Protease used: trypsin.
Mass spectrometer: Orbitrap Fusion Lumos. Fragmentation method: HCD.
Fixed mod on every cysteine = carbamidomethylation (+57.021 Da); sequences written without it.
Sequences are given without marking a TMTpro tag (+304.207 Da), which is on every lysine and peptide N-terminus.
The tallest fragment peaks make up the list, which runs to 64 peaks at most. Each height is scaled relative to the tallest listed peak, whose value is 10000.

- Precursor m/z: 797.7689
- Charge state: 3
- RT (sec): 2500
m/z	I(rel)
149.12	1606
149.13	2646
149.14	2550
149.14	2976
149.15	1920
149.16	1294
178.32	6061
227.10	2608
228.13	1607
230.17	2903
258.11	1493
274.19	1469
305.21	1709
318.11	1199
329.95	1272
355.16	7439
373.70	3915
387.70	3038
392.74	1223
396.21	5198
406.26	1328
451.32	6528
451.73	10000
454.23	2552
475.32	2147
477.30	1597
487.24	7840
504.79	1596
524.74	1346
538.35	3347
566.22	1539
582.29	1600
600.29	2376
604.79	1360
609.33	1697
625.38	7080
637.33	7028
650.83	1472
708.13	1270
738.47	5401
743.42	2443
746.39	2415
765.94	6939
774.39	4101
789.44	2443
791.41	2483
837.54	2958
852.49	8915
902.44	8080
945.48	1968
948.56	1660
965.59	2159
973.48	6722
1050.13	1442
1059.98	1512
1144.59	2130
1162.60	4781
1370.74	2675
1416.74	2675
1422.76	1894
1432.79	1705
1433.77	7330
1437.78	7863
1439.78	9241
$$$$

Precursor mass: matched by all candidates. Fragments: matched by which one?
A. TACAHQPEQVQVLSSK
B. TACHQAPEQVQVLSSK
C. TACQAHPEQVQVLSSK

Selected: B, TACHQAPEQVQVLSSK.

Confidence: 0.99
Peak labels:
ion	m/z
y1	451.32
y2	538.35
y3	625.38
y4	738.47
y5	837.54
y6	965.59
b1	406.26
b2	477.30
b3	637.33
b4	774.39
b4²⁺	387.70
b5	902.44
b5²⁺	451.73
b6	973.48
b6²⁺	487.24
b8²⁺	600.29
y6-NH3	948.56
a3	609.33
a4	746.39
a6	945.48
internal PEQ	355.16
internal PEQV	454.23
internal PEQVQ	582.29
whole tag	305.21